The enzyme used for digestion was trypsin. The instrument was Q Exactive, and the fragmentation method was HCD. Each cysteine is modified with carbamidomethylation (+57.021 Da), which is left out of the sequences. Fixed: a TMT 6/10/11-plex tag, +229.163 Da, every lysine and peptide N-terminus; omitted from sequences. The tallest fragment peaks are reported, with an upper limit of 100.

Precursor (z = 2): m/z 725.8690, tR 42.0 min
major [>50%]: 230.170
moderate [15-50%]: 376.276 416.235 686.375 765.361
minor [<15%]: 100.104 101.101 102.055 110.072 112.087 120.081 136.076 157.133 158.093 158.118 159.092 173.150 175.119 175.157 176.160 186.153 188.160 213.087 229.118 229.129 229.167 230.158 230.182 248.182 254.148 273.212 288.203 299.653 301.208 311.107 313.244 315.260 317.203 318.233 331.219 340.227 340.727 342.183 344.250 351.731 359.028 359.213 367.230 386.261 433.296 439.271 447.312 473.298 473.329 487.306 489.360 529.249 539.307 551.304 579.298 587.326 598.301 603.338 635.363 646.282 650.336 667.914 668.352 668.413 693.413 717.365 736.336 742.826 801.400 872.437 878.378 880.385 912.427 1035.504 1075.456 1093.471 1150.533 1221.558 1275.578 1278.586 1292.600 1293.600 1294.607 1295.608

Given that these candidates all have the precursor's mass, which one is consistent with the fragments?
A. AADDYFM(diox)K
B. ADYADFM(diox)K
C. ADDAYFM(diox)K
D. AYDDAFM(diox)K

B. The number of matched b and y ions is 8 for A, 14 for B, 10 for C and 10 for D.

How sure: probable, 90%
Fragment matches: intact tag 230.17; b2 416.24; b5 765.36; y1 376.28; y3 686.38; b3 579.30; b1 301.21; a1 273.21; imm Y 136.08; b4 650.34; y6 1035.50; imm F 120.08; y2 539.31; y4 801.40; y5 872.44; b6 912.43; a3 551.30; y7 1150.53; b7 1075.46; int FM(diox) 311.11